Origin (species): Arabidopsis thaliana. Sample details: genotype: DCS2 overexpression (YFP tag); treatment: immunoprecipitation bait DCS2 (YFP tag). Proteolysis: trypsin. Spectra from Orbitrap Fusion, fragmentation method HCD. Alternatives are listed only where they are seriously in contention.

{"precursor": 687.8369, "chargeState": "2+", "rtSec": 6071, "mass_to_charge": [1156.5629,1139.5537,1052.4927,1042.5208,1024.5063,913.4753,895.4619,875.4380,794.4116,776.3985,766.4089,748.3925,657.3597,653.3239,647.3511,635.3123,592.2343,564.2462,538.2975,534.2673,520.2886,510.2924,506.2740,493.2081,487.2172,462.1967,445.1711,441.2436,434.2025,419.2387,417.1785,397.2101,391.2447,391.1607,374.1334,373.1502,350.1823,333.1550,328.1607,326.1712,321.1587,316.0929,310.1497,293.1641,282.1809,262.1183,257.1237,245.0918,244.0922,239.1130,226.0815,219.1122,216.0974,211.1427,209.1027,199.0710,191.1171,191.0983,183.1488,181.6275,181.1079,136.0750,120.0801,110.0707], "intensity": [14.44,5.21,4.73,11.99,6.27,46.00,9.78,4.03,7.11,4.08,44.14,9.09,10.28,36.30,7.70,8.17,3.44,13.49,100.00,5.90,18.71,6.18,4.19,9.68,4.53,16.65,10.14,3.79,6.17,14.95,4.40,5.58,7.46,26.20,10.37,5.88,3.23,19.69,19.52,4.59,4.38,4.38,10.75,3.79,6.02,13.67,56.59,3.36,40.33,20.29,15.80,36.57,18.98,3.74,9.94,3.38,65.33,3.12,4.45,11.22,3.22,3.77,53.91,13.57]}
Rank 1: AFNEFLDPLAHT (99%)
Mods: none | Elemental formula: C64H91N15O19 | Error: -1.7 ppm | Measured neutral mass: 1373.659 Da | Specificity: one end was not made by the enzyme
Annotated peaks:
257.1237 → y2
328.1607 → y3
441.2436 → y4
538.2975 → y5
653.3239 → y6
766.4089 → y7
913.4753 → y8
1042.5208 → y9
1156.5629 → y10
219.1122 → b2
333.1550 → b3
462.1967 → b4
239.1130 → y2-H2O
310.1497 → y3-H2O
520.2886 → y5-H2O
635.3123 → y6-H2O
748.3925 → y7-H2O
895.4619 → y8-H2O
1024.5063 → y9-H2O
445.1711 → b4-NH3
592.2343 → b5-NH3
191.1171 → a2
434.2025 → a4
181.1079 → internal AH-CO
183.1488 → internal PL-CO
209.1027 → internal AH
211.1427 → internal PL
216.0974 → internal NE-CO
226.0815 → internal NE-H2O
244.0922 → internal NE
262.1183 → internal FN
282.1809 → internal PLA
326.1712 → internal LDP
373.1502 → internal FNE-H2O
391.1607 → internal FNE
397.2101 → internal DPLA
419.2387 → internal PLAH
110.0707 → imm. H
120.0801 → imm. F